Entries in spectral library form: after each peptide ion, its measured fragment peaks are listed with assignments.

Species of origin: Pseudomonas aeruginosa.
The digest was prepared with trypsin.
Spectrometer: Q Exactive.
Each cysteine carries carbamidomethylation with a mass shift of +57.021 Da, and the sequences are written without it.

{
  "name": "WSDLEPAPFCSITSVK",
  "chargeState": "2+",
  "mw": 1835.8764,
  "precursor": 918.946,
  "masses": [129.103, 130.065, 132.081, 136.076, 141.103, 159.092, 169.098, 169.133, 170.060, 186.124, 197.129, 201.124, 213.088, 217.134, 226.119, 229.119, 243.134, 246.123, 257.092, 274.119, 287.135, 298.119, 311.145, 316.151, 354.109, 358.161, 371.136, 372.119, 389.146, 398.168, 405.159, 423.198, 434.261, 445.194, 453.199, 457.209, 474.182, 474.235, 485.204, 489.250, 502.231, 539.242, 549.241, 567.200, 586.251, 603.280, 631.272, 634.379, 643.389, 706.323, 755.355, 771.485, 794.410, 856.404, 874.416, 1031.639, 1038.530, 1042.506, 1047.498, 1102.673, 1109.574, 1206.621, 1317.649, 1415.846],
  "heights": [16, 21, 11, 20, 4, 64, 5, 5, 6, 4, 5, 13, 5, 6, 5, 10, 11, 4, 6, 9, 5, 10, 5, 10, 11, 6, 12, 23, 33, 5, 9, 4, 5, 12, 4, 6, 4, 9, 4, 5, 5, 4, 12, 4, 5, 5, 8, 6, 11, 4, 5, 5, 6, 4, 8, 6, 59, 5, 6, 11, 4, 100, 5, 7],
  "annotation": ["y1-H2O+", "", "", "", "int(PA-CO)", "Imm-W", "int(PA)", "", "", "", "", "int(SI)", "", "", "", "int(DL)", "int(LE)", "a2+", "", "b2+", "", "", "", "int(SDL)", "", "int(DLE)", "b3-H2O+", "", "b3+", "", "int(PFC)", "", "y4+", "int(SDLE)", "", "", "", "a4+", "", "", "b4+", "", "", "", "", "a5+", "b5+", "y6+", "", "int(PFCSIT)", "", "", "y7+", "", "", "", "y9+", "", "", "", "y10+", "y11+", "y12-H2O+", ""]
}
Assignment confidence: 0.99

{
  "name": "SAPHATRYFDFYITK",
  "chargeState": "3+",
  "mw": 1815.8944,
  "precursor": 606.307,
  "masses": [129.103, 130.087, 136.076, 147.113, 157.134, 159.077, 162.103, 166.061, 185.129, 207.124, 209.104, 212.140, 213.124, 225.043, 230.150, 235.119, 238.119, 239.095, 248.161, 261.156, 283.145, 311.140, 361.245, 393.188, 524.308, 554.285, 554.775, 601.777, 633.811, 671.378, 754.353, 782.398, 786.398, 891.410, 901.425, 970.458, 988.465, 993.449, 1038.485, 1064.486, 1135.533, 1146.534, 1149.572, 1173.554, 1177.568, 1201.540, 1211.529, 1270.606, 1278.620, 1293.601, 1298.597, 1314.625, 1353.680, 1383.687, 1411.688, 1415.667, 1424.731, 1456.673, 1543.769, 1561.782, 1571.768, 1640.823, 1641.805, 1658.835],
  "heights": [19, 12, 21, 15, 2, 6, 3, 8, 3, 7, 2, 2, 2, 2, 9, 26, 2, 3, 28, 23, 2, 2, 6, 2, 2, 3, 2, 2, 3, 11, 10, 2, 3, 17, 5, 1, 33, 2, 18, 9, 43, 17, 2, 8, 6, 21, 4, 16, 2, 15, 43, 8, 6, 3, 11, 2, 54, 6, 3, 100, 11, 7, 2, 70],
  "annotation": ["y1-H2O+", "y1-NH3+", "Imm-Y", "y1+", "", "b2+", "", "", "", "int(PH-CO)", "int(HA)", "", "", "", "y2-H2O+", "int(PH)", "b3-H2O+", "", "y2+", "", "int(YF-CO)", "int(YF)", "y3+", "b4+", "y4+", "", "", "", "", "y5+", "", "", "y6+", "", "", "", "", "", "", "", "", "b10+", "", "", "", "", "", "", "", "b11+", "", "", "y10+", "", "", "", "y11+", "b12+", "y12-H2O+", "y12+", "", "y13-H2O+", "y13-NH3+", "y13+"]
}
Assignment confidence: 0.99